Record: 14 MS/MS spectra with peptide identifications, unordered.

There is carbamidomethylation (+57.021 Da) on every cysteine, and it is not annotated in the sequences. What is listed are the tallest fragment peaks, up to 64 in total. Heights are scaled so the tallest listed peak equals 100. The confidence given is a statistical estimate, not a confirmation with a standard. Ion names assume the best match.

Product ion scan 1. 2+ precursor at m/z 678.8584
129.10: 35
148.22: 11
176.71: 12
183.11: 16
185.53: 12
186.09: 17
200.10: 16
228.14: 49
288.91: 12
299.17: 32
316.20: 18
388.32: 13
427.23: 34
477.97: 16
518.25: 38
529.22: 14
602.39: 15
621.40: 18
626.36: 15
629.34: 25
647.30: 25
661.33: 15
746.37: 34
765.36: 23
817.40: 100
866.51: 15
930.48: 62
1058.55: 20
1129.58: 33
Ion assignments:
* 518.25 = y5
* 647.30 = y6
* 746.37 = y7
* 817.40 = y8
* 930.48 = y9
* 1058.55 = y10
* 1129.58 = y11
* 228.14 = b2
* 299.17 = b3
* 427.23 = b4
* 129.10 = y1-18
* 186.09 = internal NA
* 200.10 = internal AQ
Sequences that fit:
#1 LNAQIAVEGQDAK [0.99]
Modifications: none | Chemical formula: C57H97N17O21 | Calculated monoisotopic mass: 1355.7045 Da | Precursor error: -1.7 ppm | Intensity explained: 67% | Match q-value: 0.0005 | Neutral mass: 1355.702 Da

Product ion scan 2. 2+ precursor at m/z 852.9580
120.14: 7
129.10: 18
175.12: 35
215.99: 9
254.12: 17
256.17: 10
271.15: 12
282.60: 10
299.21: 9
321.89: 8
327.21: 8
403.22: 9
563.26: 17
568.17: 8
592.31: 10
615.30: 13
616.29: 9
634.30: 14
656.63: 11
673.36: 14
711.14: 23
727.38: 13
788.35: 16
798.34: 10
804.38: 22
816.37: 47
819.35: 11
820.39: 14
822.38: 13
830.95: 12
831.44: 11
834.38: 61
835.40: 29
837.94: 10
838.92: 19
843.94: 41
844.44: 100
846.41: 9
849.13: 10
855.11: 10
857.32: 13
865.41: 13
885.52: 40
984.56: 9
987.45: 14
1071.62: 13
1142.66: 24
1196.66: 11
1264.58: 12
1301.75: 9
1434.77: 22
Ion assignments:
* 175.12 = y1
* 885.52 = y9
* 1071.62 = y11
* 1142.66 = y12
* 1434.77 = y14
* 271.15 = b2
* 563.26 = b4
* 634.30 = b5
* 820.39 = b7
* 254.12 = b2-17
* 616.29 = b5-18
* 844.44 = parent-17^2
* 256.17 = internal VVG
* 327.21 = internal VVGA
Sequences that fit:
#1 NRYEASVPTVVGAVSR [0.90]
Modifications: none | Chemical formula: C73H121N23O24 | Calculated monoisotopic mass: 1703.8955 Da | Precursor error: +3.5 ppm | Intensity explained: 37% | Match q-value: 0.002 | Neutral mass: 1703.901 Da

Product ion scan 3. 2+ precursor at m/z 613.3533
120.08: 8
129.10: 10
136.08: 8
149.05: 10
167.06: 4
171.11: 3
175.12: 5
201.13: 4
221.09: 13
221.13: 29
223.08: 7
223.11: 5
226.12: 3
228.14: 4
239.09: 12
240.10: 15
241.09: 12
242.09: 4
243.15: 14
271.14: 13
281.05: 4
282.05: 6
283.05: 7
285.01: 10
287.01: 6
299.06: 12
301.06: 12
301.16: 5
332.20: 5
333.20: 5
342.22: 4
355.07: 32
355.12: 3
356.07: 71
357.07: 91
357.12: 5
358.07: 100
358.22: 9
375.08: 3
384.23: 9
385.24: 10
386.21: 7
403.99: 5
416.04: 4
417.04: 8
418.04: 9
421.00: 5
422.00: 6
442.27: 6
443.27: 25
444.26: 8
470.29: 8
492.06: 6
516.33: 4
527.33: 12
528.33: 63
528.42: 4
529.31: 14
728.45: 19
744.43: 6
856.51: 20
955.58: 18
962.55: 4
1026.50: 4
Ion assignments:
* 175.12 = y1
* 728.45 = y6
* 856.51 = y7
* 955.58 = y8
* 271.14 = b4
* 243.15 = a4
Sequences that fit:
#1 GGGVVQLNLVNR [0.90]
Modifications: none | Chemical formula: C52H92N18O16 | Calculated monoisotopic mass: 1224.6939 Da | Precursor error: -1.5 ppm | Intensity explained: 10% | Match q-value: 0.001 | Neutral mass: 1224.692 Da

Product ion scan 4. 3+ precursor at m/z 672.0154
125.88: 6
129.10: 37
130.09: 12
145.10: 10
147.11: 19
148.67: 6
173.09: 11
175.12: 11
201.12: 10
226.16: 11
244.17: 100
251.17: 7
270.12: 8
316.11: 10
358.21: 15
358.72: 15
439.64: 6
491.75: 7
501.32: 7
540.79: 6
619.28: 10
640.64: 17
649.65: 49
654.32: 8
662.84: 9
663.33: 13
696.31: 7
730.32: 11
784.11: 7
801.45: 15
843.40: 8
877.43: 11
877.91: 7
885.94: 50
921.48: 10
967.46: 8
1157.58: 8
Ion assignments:
* 147.11 = y1
* 244.17 = y2
* 921.48 = y15^2
* 173.09 = b2
* 730.32 = b6
* 843.40 = b7
* 1157.58 = b10
* 885.94 = b15^2
* 129.10 = y1-18
* 130.09 = y1-17
* 226.16 = y2-18
* 877.43 = b15-17^2
* 145.10 = a2
Sequences that fit:
#1 TAEQYHITNVEQLKDPK [0.90]
Modifications: none | Chemical formula: C88H140N24O30 | Calculated monoisotopic mass: 2013.0167 Da | Precursor error: +3.8 ppm | Intensity explained: 53% | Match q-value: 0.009 | Neutral mass: 2013.024 Da

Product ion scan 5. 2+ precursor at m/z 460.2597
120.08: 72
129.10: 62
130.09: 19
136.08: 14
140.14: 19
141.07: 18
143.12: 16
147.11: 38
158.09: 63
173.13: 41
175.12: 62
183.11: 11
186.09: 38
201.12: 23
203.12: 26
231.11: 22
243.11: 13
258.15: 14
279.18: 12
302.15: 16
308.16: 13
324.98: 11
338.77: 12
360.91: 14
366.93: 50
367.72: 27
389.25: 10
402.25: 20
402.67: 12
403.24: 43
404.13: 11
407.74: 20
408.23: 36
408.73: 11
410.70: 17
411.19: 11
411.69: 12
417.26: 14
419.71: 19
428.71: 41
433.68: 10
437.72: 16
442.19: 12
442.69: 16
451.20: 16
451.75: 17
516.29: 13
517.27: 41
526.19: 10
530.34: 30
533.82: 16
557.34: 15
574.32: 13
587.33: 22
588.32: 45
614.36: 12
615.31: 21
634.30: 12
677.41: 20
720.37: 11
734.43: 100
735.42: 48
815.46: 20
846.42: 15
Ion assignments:
* 175.12 = y1
* 417.26 = y3
* 530.34 = y4
* 677.41 = y5
* 734.43 = y6
* 367.72 = y6^2
* 403.24 = y7^2
* 186.09 = b2
* 243.11 = b3
* 158.09 = a2
* 451.75 = parent-17^2
* 120.08 = F immonium
Sequences that fit:
#1 NAGFINKR [0.99]
Modifications: none | Chemical formula: C40H66N14O11 | Calculated monoisotopic mass: 918.5035 Da | Precursor error: +1.4 ppm | Intensity explained: 32% | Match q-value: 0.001 | Neutral mass: 918.505 Da

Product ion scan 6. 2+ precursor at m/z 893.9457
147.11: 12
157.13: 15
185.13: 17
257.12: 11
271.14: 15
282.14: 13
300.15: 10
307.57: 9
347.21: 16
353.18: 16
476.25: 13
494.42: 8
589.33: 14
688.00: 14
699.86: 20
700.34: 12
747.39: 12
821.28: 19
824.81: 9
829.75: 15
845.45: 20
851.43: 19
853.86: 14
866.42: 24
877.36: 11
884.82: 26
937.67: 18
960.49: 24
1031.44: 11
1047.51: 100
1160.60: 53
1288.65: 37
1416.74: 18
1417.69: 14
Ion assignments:
* 347.21 = y3
* 476.25 = y4
* 589.33 = y5
* 845.45 = y7
* 1047.51 = y9
* 1288.65 = y11
* 300.15 = b3
* 699.86 = y12-18^2
* 700.34 = y12-17^2
* 282.14 = b3-18
* 353.18 = b4-18
* 257.12 = internal QQ
* 271.14 = internal AAQ
Sequences that fit:
#1 EVAAQQISDQQLETAR [0.99]
Modifications: none | Chemical formula: C73H123N23O29 | Calculated monoisotopic mass: 1785.8857 Da | Precursor error: -5.0 ppm | Intensity explained: 45% | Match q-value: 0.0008 | Neutral mass: 1785.877 Da

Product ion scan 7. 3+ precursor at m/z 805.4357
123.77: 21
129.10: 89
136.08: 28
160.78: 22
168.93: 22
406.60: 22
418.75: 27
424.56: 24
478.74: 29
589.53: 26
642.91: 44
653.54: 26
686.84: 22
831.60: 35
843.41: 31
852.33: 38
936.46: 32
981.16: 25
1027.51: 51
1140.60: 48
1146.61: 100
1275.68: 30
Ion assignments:
* 936.46 = y8
* 1146.61 = y10
* 843.41 = b8
* 478.74 = b9^2
* 1027.51 = b10
* 1140.60 = b11
* 129.10 = y1-18
* 136.08 = Y immonium
Sequences that fit:
#1 VRDDAASQLAIKPLPYSLAEEK [0.90]
Modifications: none | Chemical formula: C107H176N28O35 | Calculated monoisotopic mass: 2413.2853 Da | Precursor error: -0.0 ppm | Intensity explained: 52% | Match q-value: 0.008 | Neutral mass: 2413.285 Da

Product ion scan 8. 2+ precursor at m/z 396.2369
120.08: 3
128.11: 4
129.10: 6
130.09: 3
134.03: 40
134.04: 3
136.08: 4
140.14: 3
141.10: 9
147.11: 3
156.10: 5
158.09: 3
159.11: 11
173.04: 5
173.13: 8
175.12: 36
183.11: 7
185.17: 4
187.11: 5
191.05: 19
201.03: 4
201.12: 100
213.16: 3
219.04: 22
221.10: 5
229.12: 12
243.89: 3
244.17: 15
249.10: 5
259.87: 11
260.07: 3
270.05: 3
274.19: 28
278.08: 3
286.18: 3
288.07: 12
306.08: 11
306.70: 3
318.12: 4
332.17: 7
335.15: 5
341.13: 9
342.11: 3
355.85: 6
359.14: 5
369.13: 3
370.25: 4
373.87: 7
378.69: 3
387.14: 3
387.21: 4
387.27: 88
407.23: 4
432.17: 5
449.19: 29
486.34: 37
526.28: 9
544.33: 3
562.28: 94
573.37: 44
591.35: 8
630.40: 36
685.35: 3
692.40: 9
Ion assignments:
* 147.11 = y1
* 244.17 = y2
* 407.23 = y3
* 591.35 = y5
* 692.40 = y6
* 201.12 = b2
* 129.10 = y1-18
* 130.09 = y1-17
* 183.11 = b2-18
* 173.13 = a2
* 136.08 = Y immonium
Sequences that fit:
#1 VTAIYPK [0.90]
Modifications: none | Chemical formula: C38H62N8O10 | Calculated monoisotopic mass: 790.4589 Da | Precursor error: +0.5 ppm | Intensity explained: 20% | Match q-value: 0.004 | Neutral mass: 790.459 Da

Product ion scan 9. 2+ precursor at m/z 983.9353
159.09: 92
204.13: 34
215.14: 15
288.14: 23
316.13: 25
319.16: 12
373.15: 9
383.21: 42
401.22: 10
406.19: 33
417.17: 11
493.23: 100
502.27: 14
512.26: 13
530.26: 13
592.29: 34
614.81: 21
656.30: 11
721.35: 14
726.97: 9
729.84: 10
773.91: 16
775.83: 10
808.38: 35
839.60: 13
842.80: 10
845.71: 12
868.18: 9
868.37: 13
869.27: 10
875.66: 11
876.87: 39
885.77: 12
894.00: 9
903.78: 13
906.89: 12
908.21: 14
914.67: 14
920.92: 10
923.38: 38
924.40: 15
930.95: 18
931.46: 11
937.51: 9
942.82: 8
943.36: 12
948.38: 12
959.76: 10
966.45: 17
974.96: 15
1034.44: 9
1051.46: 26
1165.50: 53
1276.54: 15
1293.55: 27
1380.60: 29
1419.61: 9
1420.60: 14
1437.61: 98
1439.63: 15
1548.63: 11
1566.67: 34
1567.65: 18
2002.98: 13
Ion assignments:
* 204.13 = y2
* 319.16 = y3
* 406.19 = y4
* 493.23 = y5
* 592.29 = y6
* 721.35 = y7
* 808.38 = y8
* 923.38 = y9
* 1051.46 = y10
* 1165.50 = y11
* 1293.55 = y12
* 1380.60 = y13
* 1437.61 = y14
* 1566.67 = y15
* 876.87 = y16^2
* 215.14 = b2
* 401.22 = b3
* 530.26 = b4
* 1034.44 = y10-17
* 1276.54 = y12-17
* 1419.61 = y14-18
* 1420.60 = y14-17
* 1548.63 = y15-18
* 383.21 = b3-18
* 512.26 = b4-18
* 656.30 = b6-18
* 502.27 = a4
* 288.14 = internal TW
* 316.13 = internal WE
* 373.15 = internal WEG
* 417.17 = internal TWE
* 159.09 = W immonium
Sequences that fit:
#1 LTWEGSQNQDSEVSSDGK [0.99]
Modifications: none | Chemical formula: C80H123N23O35 | Calculated monoisotopic mass: 1965.8552 Da | Precursor error: +0.4 ppm | Intensity explained: 70% | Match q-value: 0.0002 | Neutral mass: 1965.856 Da

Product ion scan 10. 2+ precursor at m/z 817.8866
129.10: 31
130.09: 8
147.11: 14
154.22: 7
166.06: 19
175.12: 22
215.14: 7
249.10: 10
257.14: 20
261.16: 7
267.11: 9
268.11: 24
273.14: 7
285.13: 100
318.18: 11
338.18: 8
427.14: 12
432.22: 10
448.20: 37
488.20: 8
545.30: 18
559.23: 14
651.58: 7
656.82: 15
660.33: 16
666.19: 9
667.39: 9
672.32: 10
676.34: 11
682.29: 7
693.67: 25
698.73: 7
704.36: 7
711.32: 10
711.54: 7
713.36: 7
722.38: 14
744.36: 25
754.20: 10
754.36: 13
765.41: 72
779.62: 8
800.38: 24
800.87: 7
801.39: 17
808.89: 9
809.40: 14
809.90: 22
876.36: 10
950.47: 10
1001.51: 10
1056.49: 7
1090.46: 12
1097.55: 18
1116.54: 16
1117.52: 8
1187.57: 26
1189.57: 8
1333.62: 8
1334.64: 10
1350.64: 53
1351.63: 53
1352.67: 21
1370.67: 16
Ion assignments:
* 147.11 = y1
* 261.16 = y2
* 318.18 = y3
* 432.22 = y4
* 545.30 = y5
* 660.33 = y6
* 1001.51 = y9
* 1116.54 = y10
* 1187.57 = y11
* 1350.64 = y12
* 744.36 = y13^2
* 285.13 = b2
* 448.20 = b3
* 876.36 = b7
* 1090.46 = b9
* 129.10 = y1-18
* 130.09 = y1-17
* 1333.62 = y12-17
* 257.14 = a2
* 1351.63 = y12 iso1
Sequences that fit:
#1 FHYADNQVDLNGNK [0.90]
Modifications: none | Chemical formula: C71H103N21O24 | Calculated monoisotopic mass: 1633.7485 Da | Precursor error: +6.2 ppm | Intensity explained: 45% | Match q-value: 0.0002 | Neutral mass: 1633.759 Da

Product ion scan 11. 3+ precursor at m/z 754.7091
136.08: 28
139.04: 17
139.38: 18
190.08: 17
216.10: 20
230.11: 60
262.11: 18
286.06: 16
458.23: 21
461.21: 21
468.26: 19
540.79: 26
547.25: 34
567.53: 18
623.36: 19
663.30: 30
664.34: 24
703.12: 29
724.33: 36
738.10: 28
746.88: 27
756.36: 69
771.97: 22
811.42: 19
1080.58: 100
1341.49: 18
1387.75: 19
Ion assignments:
* 262.11 = y2
* 458.23 = y4
* 811.42 = y7
* 1080.58 = y10
* 540.79 = y10^2
* 216.10 = b3
* 724.33 = b9
* 461.21 = b11-18^2
* 547.25 = b13-18^2
Sequences that fit:
#1 GSAGGHSAVSQATAPATKPQPVNE [0.90]
Modifications: none | Chemical formula: C94H152N30O35 | Calculated monoisotopic mass: 2261.1036 Da | Precursor error: +0.8 ppm | Intensity explained: 38% | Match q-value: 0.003 | Neutral mass: 2261.105 Da

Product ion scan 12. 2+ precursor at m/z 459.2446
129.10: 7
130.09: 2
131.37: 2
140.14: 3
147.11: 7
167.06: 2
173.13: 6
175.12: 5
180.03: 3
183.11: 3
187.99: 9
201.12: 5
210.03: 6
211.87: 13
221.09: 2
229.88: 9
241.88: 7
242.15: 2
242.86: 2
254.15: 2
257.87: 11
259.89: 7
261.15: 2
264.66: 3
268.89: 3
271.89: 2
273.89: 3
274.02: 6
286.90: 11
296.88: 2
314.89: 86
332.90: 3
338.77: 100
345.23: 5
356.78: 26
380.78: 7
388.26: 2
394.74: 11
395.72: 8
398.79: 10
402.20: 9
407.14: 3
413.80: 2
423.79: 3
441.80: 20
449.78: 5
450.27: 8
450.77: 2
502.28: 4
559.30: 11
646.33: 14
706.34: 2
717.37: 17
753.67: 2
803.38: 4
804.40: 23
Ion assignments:
* 175.12 = y1
* 502.28 = y5
* 559.30 = y6
* 646.33 = y7
* 717.37 = y8
* 804.40 = y9
* 201.12 = b2
* 183.11 = b2-18
* 254.15 = b3-18
* 173.13 = a2
Sequences that fit:
#1 ISASGGAAQR [0.99]
Modifications: none | Chemical formula: C36H64N14O14 | Calculated monoisotopic mass: 916.4726 Da | Precursor error: +2.2 ppm | Intensity explained: 17% | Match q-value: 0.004 | Neutral mass: 916.475 Da

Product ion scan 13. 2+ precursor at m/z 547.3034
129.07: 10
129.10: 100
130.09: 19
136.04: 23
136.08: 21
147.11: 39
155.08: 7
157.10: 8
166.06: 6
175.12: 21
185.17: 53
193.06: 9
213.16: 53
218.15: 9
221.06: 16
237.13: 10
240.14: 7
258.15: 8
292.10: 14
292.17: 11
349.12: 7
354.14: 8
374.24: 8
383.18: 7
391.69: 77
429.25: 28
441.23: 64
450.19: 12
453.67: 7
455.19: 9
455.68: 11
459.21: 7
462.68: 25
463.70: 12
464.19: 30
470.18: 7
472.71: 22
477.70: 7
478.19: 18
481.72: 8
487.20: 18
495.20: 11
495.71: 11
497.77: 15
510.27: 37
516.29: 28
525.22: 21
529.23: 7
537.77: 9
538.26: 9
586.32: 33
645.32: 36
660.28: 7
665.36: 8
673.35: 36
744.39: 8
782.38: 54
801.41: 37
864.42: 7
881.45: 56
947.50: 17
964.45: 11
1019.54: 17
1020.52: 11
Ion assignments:
* 147.11 = y1
* 429.25 = y4
* 516.29 = y5
* 645.32 = y6
* 782.38 = y7
* 391.69 = y7^2
* 881.45 = y8
* 441.23 = y8^2
* 497.77 = y9^2
* 213.16 = b2
* 665.36 = b6
* 947.50 = b9
* 129.10 = y1-18
* 130.09 = y1-17
* 258.15 = y2-17
* 383.18 = y7-17^2
* 864.42 = y8-17
* 185.17 = a2
* 155.08 = internal PG
* 237.13 = internal VH
* 354.14 = internal HES
Sequences that fit:
#1 VIVHESPGQK [0.99]
Modifications: none | Chemical formula: C48H80N14O15 | Calculated monoisotopic mass: 1092.5928 Da | Precursor error: -0.5 ppm | Intensity explained: 52% | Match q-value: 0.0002 | Neutral mass: 1092.592 Da

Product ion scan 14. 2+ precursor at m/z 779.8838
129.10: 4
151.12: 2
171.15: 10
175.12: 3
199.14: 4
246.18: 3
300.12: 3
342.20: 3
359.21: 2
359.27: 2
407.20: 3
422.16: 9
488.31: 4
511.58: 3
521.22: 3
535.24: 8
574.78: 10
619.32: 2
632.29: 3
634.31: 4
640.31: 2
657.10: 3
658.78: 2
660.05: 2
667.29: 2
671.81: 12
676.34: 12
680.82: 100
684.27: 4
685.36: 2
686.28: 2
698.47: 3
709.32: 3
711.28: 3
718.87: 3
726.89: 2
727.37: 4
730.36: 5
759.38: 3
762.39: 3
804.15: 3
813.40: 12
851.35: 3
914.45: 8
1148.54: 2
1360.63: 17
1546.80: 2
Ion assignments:
* 175.12 = y1
* 619.32 = y5
* 676.34 = y6
* 813.40 = y7
* 407.20 = y7^2
* 914.45 = y8
* 1148.54 = y10
* 574.78 = y10^2
* 632.29 = y11^2
* 1360.63 = y12
* 680.82 = y12^2
* 730.36 = y13^2
* 199.14 = b2
* 671.81 = y12-18^2
* 171.15 = a2
* 300.12 = internal PDS
Sequences that fit:
#1 VVPDSFTHGTSQQR [0.99]
Modifications: none | Chemical formula: C66H103N21O23 | Calculated monoisotopic mass: 1557.7536 Da | Precursor error: -0.3 ppm | Intensity explained: 67% | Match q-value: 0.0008 | Neutral mass: 1557.753 Da

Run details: Digestion enzyme: trypsin. Mass spectrometer: LTQ Orbitrap Elite. Fragmentation method: HCD.